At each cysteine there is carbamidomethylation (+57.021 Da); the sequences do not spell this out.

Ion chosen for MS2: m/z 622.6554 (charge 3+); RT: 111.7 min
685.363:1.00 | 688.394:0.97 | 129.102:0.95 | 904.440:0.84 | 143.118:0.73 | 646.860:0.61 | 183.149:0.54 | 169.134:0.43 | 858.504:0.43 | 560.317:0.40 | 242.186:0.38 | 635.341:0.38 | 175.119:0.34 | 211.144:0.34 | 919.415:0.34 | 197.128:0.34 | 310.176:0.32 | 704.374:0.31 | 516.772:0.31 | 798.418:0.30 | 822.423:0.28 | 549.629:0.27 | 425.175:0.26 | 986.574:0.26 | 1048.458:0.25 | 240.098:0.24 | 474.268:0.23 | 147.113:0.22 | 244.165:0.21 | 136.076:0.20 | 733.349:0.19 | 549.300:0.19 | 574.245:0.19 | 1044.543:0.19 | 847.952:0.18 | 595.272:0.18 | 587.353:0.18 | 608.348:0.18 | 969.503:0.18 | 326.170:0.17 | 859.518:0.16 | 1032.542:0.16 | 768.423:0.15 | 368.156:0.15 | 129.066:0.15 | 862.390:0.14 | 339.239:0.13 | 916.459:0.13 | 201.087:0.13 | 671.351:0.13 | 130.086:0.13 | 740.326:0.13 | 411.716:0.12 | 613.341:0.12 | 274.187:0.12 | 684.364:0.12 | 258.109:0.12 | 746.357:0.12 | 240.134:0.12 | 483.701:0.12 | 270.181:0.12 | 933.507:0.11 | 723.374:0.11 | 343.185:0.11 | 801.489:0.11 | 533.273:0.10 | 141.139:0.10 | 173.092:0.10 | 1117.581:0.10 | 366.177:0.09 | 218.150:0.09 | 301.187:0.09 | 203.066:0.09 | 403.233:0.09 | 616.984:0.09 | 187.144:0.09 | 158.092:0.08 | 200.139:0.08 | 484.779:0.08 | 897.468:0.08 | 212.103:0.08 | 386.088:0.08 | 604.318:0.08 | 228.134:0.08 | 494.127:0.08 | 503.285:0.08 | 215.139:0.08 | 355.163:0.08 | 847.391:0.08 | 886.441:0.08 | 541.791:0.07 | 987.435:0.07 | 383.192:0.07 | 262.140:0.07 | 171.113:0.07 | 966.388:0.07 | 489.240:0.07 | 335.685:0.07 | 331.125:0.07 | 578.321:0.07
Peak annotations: 158.092 (y(1)-NH3) | 175.119 (y(1)) | 203.066 (b(2)) | 326.170 (int. DPL) | 331.125 (b(3)) | 343.185 (y(6)^2+) | 411.716 (y(7)^2+) | 474.268 (y(4)) | 533.273 (y(9)-NH3^2+) | 541.791 (y(9)^2+) | 574.245 (b(5)) | 616.984 (p-NH3^3+) | 646.860 (y(11)^2+) | 685.363 (y(6)) | 704.374 (y(12)^2+) | 768.423 (y(13)^2+) | 822.423 (y(7)) | 897.468 (b(8)) | 1044.543 (b(9))
ID: SDQKDPLLFHPNEVAR
Confidence: firm
Modified residues: none
Formula: C82H128N24O26
Monoisotopic mass: 1864.9432 Da
Explained intensity: 21%
Cleavages seen: 10 of 15
Residues whose order the peaks leave open: S1-D2, P6-L7, P11-N12, E13-A15
Another precursor seems to contribute: EQQGITLAEVR (2+, m/z 622.34): 258.109 (b(2)) | 274.187 (y(2)) | 403.233 (y(3)) | 587.353 (y(5)) | 801.489 (y(7)) | 858.504 (y(8))

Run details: Conditions of this sample: organism: Synechococcus; treatment: cyanophage infection. The protease used was trypsin. Instrument = Q Exactive; fragmentation = HCD.